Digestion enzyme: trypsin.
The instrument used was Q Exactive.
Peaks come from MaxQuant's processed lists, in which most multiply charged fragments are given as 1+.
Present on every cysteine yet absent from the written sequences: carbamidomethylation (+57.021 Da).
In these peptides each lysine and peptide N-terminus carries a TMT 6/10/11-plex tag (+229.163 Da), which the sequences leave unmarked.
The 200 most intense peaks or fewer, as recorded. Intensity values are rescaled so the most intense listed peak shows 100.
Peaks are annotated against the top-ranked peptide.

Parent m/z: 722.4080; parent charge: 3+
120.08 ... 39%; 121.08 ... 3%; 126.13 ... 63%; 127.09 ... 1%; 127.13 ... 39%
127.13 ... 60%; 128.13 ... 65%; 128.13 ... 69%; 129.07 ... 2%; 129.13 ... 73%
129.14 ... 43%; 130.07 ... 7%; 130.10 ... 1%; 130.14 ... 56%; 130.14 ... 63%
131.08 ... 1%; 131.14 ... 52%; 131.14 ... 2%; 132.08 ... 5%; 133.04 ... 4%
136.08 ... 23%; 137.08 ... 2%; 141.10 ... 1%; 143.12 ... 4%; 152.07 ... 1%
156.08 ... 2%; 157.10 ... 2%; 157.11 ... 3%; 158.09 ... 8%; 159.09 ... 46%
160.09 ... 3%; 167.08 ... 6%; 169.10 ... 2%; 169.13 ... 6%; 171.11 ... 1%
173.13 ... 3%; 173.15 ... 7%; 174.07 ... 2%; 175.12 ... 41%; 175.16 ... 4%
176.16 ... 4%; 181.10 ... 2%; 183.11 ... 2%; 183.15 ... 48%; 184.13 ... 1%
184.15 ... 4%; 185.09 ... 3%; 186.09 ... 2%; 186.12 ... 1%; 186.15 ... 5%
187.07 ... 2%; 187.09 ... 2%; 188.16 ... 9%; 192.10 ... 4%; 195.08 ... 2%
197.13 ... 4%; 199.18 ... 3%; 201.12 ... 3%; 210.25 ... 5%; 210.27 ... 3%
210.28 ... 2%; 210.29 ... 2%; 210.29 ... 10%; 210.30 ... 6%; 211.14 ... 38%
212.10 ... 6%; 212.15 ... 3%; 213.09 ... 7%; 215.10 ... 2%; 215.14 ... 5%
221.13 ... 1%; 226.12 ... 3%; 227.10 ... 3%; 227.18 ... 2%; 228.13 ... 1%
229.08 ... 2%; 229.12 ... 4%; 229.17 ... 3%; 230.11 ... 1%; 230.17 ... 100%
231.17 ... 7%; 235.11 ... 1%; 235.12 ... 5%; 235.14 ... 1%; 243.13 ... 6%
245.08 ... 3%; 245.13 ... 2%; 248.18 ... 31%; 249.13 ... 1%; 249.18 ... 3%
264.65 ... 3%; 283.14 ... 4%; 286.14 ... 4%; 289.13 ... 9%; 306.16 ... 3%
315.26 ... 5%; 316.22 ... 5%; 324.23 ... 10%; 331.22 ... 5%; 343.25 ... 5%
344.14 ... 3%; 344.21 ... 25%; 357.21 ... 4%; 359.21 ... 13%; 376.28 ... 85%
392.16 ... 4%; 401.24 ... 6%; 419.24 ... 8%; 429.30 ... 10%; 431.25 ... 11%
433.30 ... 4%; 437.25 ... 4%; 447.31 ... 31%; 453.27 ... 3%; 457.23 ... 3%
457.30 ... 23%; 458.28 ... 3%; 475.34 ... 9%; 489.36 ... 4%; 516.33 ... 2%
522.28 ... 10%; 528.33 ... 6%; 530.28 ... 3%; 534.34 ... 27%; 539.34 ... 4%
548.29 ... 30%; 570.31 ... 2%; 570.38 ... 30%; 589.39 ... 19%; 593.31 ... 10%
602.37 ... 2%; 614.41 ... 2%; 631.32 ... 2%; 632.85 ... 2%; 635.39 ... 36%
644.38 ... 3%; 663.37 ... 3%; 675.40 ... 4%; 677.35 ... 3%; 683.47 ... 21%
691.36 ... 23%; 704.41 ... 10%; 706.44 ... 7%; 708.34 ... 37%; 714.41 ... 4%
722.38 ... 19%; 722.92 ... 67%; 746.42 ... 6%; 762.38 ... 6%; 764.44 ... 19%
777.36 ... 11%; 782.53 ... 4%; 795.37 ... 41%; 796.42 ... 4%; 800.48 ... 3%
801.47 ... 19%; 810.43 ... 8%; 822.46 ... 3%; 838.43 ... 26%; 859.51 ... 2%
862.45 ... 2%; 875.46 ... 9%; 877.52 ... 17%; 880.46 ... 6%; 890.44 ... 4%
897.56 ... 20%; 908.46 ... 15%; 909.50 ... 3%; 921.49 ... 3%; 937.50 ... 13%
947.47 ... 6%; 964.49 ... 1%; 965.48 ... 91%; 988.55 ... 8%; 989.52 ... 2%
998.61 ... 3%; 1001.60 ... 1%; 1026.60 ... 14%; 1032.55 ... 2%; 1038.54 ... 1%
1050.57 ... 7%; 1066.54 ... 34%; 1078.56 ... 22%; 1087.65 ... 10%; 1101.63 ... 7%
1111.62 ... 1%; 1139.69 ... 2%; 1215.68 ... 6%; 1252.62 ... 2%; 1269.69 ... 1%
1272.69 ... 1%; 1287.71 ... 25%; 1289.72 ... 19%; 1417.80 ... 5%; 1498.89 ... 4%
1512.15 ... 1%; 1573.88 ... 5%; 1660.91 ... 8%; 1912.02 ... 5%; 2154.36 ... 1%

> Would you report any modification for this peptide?
No, none.

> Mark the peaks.
| m/z | ion |
|---|---|
| 126.13 | reporter |
| 127.13 | reporter |
| 127.13 | reporter |
| 128.13 | reporter |
| 128.13 | reporter |
| 129.13 | reporter |
| 129.14 | reporter |
| 130.14 | reporter |
| 130.14 | reporter |
| 131.14 | reporter |
| 131.14 | reporter |
| 136.08 | immonium Y |
| 137.08 | immonium Y M+1 |
| 230.17 | tag ion |
| 231.17 | tag ion M+1 |
| 324.23 | IPI internal |
| 331.22 | a1 |
| 359.21 | b1 |
| 376.28 | y1 |
| 429.30 | y2-H2O |
| 447.31 | y2 |
| 453.27 | PILE internal |
| 516.33 | y3-H2O |
| 522.28 | b2 |
| 534.34 | y3 |
| 593.31 | b3 |
| 635.39 | y4 |
| 708.34 | b4 |
| 746.42 | y5-H2O |
| 764.44 | y5 |
| 777.36 | b5-H2O |
| 795.37 | b5 |
| 859.51 | y6-H2O |
| 877.52 | y6 |
| 880.46 | a6 |
| 890.44 | b6-H2O |
| 908.46 | b6 |
| 947.47 | b7-H2O |
| 965.48 | b7 |
| 1050.57 | a8 |
| 1078.56 | b8 |
| 1087.65 | y8 |

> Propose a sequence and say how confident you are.
EYADSLGIPILETSAK
Conf.: 0.99

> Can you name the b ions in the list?
b1, b2, b3, b4, b5, b6, b7 and b8.